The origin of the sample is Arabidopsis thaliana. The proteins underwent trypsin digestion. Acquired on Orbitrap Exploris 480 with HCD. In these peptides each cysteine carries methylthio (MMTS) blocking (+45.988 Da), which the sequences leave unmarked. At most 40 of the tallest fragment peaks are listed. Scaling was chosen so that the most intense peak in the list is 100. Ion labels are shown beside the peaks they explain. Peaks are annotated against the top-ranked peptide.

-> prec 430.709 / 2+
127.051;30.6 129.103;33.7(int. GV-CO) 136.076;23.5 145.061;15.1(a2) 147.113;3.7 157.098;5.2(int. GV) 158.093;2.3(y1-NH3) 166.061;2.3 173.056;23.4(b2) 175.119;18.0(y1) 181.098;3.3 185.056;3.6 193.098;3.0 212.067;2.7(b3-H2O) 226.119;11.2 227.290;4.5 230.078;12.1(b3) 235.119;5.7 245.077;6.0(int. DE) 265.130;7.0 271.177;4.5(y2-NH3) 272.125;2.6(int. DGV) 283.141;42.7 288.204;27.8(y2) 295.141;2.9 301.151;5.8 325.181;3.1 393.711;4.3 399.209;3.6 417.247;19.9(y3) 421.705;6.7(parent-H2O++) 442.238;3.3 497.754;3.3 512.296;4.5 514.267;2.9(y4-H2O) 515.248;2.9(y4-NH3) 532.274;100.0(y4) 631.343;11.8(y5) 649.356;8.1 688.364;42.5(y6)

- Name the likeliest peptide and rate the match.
  GDGVDELR (secure)

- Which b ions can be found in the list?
  b2 and b3.

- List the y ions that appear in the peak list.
  y1, y2, y3, y4, y5 and y6.

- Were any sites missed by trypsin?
  No missed cleavages.

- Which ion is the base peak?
  The identity of the m/z 532.274 peak is y4: the last 4 residues (DELR), charge 1+.